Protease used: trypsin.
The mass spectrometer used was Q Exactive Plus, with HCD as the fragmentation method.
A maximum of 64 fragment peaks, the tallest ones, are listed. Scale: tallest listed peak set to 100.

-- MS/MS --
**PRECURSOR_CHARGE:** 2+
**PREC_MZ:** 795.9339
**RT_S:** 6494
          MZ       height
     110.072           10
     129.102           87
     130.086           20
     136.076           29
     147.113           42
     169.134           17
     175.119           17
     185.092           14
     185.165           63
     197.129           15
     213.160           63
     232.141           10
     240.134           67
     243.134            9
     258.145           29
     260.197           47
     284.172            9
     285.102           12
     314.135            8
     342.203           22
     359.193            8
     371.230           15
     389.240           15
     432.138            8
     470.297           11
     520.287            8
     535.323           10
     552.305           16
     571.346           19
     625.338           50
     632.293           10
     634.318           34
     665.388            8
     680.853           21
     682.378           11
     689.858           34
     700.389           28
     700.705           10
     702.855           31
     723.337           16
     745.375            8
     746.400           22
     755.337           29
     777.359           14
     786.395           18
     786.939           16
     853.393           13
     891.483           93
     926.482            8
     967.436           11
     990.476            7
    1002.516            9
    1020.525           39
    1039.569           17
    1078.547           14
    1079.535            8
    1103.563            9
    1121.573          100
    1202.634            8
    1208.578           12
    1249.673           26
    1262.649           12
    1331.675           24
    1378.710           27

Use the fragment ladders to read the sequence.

For precursor m/z 795.9339 and charge 2+: neutral mass 1589.853 Da.

Here is the y series, read from the C-terminus and starting from water plus a proton (19.018):
y1 147.113: +128.095 = K
y2 260.197: +113.084 = L/I
y3 389.240: +129.043 = E
y4 552.305: +163.065 = Y
y5 665.388: +113.083 = L/I
y7 891.483: +226.095 = possibly E + P (order not shown)
y8 1020.525: +129.042 = E
y9 1121.573: +101.048 = T
y10 1249.673: +128.100 = K
y11 1378.710: +129.037 = E
Final y -> MH+: 212.15 = possibly L/I + V (order not shown)

The b ladder begins at 1.007 (a proton) and is read from the N-terminus:
b2 213.160: +212.153 = possibly L/I + V (order not shown)
b3 342.203: +129.043 = E
b4 470.297: +128.094 = K
b5 571.346: +101.049 = T
b6 700.389: +129.043 = E
b8 926.482: +226.093 = possibly E + P (order not shown)
b9 1039.569: +113.087 = L/I
b10 1202.634: +163.065 = Y
b11 1331.675: +129.041 = E
Subtract the last b ion from the whole peptide (MH+, less water): 241.17 = possibly K + L/I (order not shown)

From these steps alone: [212.153 Da]EKTE[226.093 Da]LYELK. Read L as L or I.

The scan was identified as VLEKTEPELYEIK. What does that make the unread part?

VL accounts for the 212.153 gap (calc. 212.152).
PE accounts for the 226.093 gap (calc. 226.095).
Calculated mass 1589.855 Da; observed 1589.853 Da.

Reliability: very high
Explained peaks: 1121.573 y9, 891.483 y7, 129.102 y1-H2O, 240.134 int EK-H2O, 213.160 b2, 185.165 a2, 625.338 y10++, 260.197 y2, 147.113 y1, 1020.525 y8, 689.858 y11++, 258.145 int EK, 136.076 immonium Y, 700.389 b6, 1378.710 y11, 1249.673 y10, 1331.675 b11, 342.203 b3, 746.400 y12++, 680.853 y11-H2O++, 130.086 y1-NH3, 571.346 b5, 1039.569 b9, 552.305 y4, 389.240 y3, 371.230 y3-H2O, 682.378 b6-H2O, 470.297 b4, 632.293 int PELYE, 1002.516 y8-H2O, 243.134 int LE, 1103.563 y9-H2O, 745.375 int PELYEI, 926.482 b8, 520.287 b9++, 665.388 y5, 1202.634 b10, 359.193 int EKT